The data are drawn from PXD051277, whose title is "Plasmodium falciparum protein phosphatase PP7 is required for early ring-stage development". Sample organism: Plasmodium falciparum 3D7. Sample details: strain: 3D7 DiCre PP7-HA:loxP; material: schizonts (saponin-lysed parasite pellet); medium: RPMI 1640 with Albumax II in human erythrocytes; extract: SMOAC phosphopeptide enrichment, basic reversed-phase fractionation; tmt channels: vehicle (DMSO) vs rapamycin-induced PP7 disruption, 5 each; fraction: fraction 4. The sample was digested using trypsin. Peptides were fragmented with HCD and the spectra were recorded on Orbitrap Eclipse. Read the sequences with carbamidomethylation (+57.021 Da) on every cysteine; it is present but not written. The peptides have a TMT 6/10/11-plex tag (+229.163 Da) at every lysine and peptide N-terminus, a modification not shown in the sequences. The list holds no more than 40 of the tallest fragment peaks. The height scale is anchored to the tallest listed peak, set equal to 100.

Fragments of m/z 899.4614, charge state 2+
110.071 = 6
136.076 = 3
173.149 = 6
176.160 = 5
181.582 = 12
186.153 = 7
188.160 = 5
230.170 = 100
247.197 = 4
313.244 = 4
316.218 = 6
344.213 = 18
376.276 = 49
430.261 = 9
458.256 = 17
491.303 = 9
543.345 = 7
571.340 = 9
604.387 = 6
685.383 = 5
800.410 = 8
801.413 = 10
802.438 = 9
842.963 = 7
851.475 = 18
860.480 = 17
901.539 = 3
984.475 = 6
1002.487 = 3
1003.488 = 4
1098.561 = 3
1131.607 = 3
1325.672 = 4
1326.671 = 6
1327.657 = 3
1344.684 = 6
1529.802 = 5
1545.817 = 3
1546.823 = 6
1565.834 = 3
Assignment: NNLNDS[Phospho]NILDK 99%
PTMs: phosphorylation on S6
Formula: C67[13C]8H127N18[15N]2O28P
Precursor mass error: +0.4 ppm
Explained intensity: 59%
Bond coverage: 8 of 10
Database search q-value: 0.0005
Protein: GTPase-activating protein, putative (PF3D7_1405100, Q8IM43)
Location: 72-82
Observed mass: 1796.908 Da
Ions assigned: 230.170 (intact tag) | 316.218 (a1) | 344.213 (b1) | 376.276 (y1) | 430.261 (a2) | 458.256 (b2) | 491.303 (y2) | 543.345 (a3) | 571.340 (b3) | 604.387 (y3) | 685.383 (b4) | 800.410 (b5)